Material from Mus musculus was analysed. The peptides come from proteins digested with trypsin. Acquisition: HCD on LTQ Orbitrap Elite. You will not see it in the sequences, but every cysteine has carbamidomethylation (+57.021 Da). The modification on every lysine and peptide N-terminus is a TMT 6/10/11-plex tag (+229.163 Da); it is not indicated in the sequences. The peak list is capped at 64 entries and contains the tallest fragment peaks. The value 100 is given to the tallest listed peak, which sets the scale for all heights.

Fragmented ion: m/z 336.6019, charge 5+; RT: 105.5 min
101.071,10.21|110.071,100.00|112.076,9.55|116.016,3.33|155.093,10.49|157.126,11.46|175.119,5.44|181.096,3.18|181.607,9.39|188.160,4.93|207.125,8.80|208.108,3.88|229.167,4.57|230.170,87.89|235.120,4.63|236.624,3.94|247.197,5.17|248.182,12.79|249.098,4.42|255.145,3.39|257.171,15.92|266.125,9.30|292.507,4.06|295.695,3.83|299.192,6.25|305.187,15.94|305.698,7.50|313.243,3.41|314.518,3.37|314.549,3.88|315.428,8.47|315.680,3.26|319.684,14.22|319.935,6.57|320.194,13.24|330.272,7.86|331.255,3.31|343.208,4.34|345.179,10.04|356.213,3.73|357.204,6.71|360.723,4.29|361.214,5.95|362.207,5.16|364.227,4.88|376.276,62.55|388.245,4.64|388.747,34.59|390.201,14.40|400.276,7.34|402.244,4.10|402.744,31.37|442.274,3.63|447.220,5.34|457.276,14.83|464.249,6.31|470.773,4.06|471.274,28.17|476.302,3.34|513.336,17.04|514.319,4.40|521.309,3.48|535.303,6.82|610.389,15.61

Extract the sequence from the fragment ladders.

A precursor at m/z 336.6019 with charge 5+ means a neutral mass of 1677.973 Da.

Stepping through the y ions from the C-terminus, beginning from water plus a proton (19.018):
y1 376.276: +357.258 = K(+229.16)
y2 513.336: +137.060 = H
y3 610.389: +97.053 = P
Beyond the last y ion, up to the whole peptide (MH+): 1068.59 = a gap (residues unknown)

From the N-terminus, the b series, with one proton (1.007) as its origin:
b1 390.201: +389.194 = C(+57.02) with the terminal +229.16
b2 447.220: +57.019 = G

b 447.220 plus y 610.389 differs from the neutral mass plus two protons by 622.38 = a gap (residues unknown)

What the steps support is CG{622.38}PHK; they leave the rest open.

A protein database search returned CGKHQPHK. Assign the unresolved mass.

622.38 Da is K(+229.16)HQ, whose residues add up to 622.375.
Calculated mass 1677.971 Da; observed 1677.973 Da.

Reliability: 99%
Assigned peaks:
m/z 101.071: imm Q
m/z 110.071: imm H
m/z 207.125: int. PH-CO
m/z 230.170: whole tag
m/z 235.120: int. PH
m/z 257.171: y2²⁺
m/z 266.125: int. HQ
m/z 292.507: y5³⁺
m/z 305.698: y3²⁺
m/z 314.518: b4³⁺
m/z 357.204: b5³⁺
m/z 361.214: y4-NH3²⁺
m/z 362.207: a1
m/z 376.276: y1
m/z 390.201: b1
m/z 402.744: b3²⁺
m/z 447.220: b2
m/z 471.274: b4²⁺
m/z 513.336: y2
m/z 535.303: b5²⁺
m/z 610.389: y3